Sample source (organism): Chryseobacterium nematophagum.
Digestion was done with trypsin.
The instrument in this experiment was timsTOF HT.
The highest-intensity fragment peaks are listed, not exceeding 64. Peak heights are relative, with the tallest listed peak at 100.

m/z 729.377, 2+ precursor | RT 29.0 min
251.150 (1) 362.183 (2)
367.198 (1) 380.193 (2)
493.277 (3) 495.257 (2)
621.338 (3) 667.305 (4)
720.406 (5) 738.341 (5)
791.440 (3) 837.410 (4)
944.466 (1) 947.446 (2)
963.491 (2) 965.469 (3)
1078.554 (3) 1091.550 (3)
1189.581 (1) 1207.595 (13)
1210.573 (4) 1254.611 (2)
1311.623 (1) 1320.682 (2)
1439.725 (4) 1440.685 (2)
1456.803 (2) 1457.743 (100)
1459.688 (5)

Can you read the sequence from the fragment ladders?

The precursor's neutral mass is 1456.739 Da, given m/z 729.377 and charge 2+.

From a start of water plus a proton (19.018), the y ions read from the C-terminal end:
y 367.198: +348.180 = an unread stretch
y 495.257: +128.059 = Q
y 667.305: +172.048 = maybe D + G; order not shown
y 738.341: +71.036 = A
y 837.410: +99.069 = V
y 965.469: +128.059 = Q
y 1078.554: +113.085 = L/I
y 1207.595: +129.041 = E
y 1320.682: +113.087 = L/I
Last y -> MH+ (whole peptide): 137.06 = H

b series read N-terminus first; origin at a proton (1.007):
b2 251.150: +250.143 = maybe H + L/I; order not shown
b3 380.193: +129.043 = E
b4 493.277: +113.084 = L/I
b5 621.338: +128.061 = Q
b6 720.406: +99.068 = V
b7 791.440: +71.034 = A
b9 963.491: +172.051 = maybe D + G; order not shown
b10 1091.550: +128.059 = Q
b11 1254.611: +163.061 = Y
b12 1311.623: +57.012 = G
MH+ less water exceeds the last b ion by 128.11, corresponding to K

These steps get as far as HLELQVA<172.051>QYGK, leaving the gaps open. L stands for leucine or isoleucine, which have the same mass.

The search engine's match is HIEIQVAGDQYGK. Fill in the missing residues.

172.051 Da is GD, whose residues add up to 172.048.
Calculated mass 1456.731 Da; observed 1456.739 Da.

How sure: very strong
Ion assignments: b2 (251.150) | b3-H2O (362.183) | y3 (367.198) | b3 (380.193) | b4 (493.277) | y4 (495.257) | b5 (621.338) | y6 (667.305) | b6 (720.406) | y7 (738.341) | b7 (791.440) | y8 (837.410) | b9 (963.491) | y9 (965.469) | y10 (1078.554) | b10 (1091.550) | y11-H2O (1189.581) | y11 (1207.595) | b11 (1254.611) | b12 (1311.623) | y12 (1320.682) | precursor (1457.743)